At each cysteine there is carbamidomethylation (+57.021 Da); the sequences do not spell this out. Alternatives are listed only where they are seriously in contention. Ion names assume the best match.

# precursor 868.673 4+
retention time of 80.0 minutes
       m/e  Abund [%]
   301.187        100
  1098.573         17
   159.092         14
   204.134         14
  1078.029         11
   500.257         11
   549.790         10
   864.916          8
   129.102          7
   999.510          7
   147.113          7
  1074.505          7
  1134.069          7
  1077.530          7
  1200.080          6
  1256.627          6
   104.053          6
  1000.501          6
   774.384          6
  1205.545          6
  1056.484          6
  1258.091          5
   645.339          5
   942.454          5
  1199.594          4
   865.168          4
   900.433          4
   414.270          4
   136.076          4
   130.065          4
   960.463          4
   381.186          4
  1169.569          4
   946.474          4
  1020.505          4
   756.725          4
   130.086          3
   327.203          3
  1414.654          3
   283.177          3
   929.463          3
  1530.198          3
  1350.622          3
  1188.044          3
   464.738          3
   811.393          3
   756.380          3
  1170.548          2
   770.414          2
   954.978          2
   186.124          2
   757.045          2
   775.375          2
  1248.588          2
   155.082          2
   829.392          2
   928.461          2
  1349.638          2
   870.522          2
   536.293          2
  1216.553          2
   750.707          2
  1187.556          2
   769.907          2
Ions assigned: 147.113 = y1 +K, 204.134 = y2 +G, 301.187 = y3 +P, 414.270 = y4 +I, 645.339 = y6 +CA, 774.384 = y7 +E, 960.463 = y8 +W, 1074.505 = y9 +N, 1205.545 = y10 +M, 1187.556 = y21 2+, 381.186 = b3 +KDH, 829.392 = b7, 928.461 = b8 +V, 464.738 = b8 2+, 999.510 = b9 +A, 500.257 = b9 2+, 1098.573 = b10 +V, 549.790 = b10 2+, 769.907 = b14 2+, 954.978 = b18 2+, 1020.505 = b19 2+ +M, 1077.530 = b20 2+ +N, 1134.069 = b21 2+ +L, 756.380 = b21 3+, 1199.594 = b22 2+ +M, 1256.627 = b23 2+ +N, 1349.638 = b24 2+ +W, 129.102 = y1-H2O, 130.086 = y1-NH3, 186.124 = y2-H2O, 283.177 = y3-H2O, 942.454 = y8-H2O, 1056.484 = y9-H2O, 1414.654 = y12-H2O, 811.393 = b7-H2O, 946.474 = b18-NH3 2+, 155.082 = int(PG), 327.203 = int(PTK), 104.053 = M immonium, 159.092 = W immonium, 770.414 = b14 2+ iso1, 1078.029 = b20 2+ iso1
Proposed peptide: KDHPFGFVAVPTKNPDGTMNLMNWECAIPGK (secure, 99%)
Molecular formula: C155H235N41O44S3 | Share of listed intensity explained: 80% | Cleavages seen: 18 of 30 | From protein: SUMO-conjugating enzyme UBC9 (UBE2I, P63279) | Location: 18-48 | Observed mass: 3470.663 Da | Order not fixed by the main ion series: K1-H3, P4-F7, P11-N14, P15-T18, C26-A27

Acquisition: Sample species: Homo sapiens. Experimental condition: extract: whole proteome; method: triplex SILAC (light/medium/heavy), basic reversed-phase fractionation, Q Exactive; silac mix: light DMSO, medium lenalidomide 1 uM, heavy lenalidomide 10 uM; fraction: 03. The protease here was trypsin. Fragmentation method: HCD.